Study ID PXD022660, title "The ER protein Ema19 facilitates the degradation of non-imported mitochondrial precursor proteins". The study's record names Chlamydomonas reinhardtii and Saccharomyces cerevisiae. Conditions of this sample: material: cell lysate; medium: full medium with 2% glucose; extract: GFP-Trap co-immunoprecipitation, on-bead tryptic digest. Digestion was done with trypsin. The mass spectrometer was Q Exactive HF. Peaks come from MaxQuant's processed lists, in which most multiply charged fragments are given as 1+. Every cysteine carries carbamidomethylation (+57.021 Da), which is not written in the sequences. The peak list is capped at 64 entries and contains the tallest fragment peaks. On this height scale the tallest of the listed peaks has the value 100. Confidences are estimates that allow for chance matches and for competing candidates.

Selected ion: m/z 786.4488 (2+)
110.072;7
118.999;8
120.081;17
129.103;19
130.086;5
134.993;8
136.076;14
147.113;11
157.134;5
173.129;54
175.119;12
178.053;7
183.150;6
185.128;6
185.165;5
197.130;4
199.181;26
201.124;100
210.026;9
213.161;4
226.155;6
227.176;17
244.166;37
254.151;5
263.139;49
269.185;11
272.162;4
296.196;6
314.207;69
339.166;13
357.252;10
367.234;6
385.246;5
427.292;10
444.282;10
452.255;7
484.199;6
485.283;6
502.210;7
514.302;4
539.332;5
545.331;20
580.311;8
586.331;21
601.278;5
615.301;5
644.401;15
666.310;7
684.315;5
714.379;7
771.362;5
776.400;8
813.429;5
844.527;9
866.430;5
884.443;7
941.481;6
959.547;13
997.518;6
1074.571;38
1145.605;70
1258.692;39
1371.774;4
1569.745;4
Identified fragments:
  147.11 y1
  244.17 y2
  357.25 y3
  444.28 y4
  545.33 y5
  644.40 y6
  959.55 y9
  1074.57 y10
  1145.61 y11
  1258.69 y12
  1371.77 y13
  201.12 b2
  314.21 b3
  427.29 b4
  129.10 y1-H2O
  130.09 y1-NH3
  226.16 y2-H2O
  296.20 b3-H2O
  173.13 a2
  157.13 internal LA-CO
  185.13 internal LA
  185.17 internal IV-CO
  199.18 internal LI-CO
  213.16 internal IV
  227.18 internal LI
Best hit: SLILADDSIVTSLPK, probability 0.99
PTMs: none
Chemical formula: C70H122N16O24
Precursor error: +0.8 ppm
Backbone bonds with an ion: 11 of 14
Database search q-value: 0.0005
Taxon: Saccharomyces cerevisiae
Cleavage: one end was not made by the enzyme
Stretches of unproven order: S1-L2, D7-I9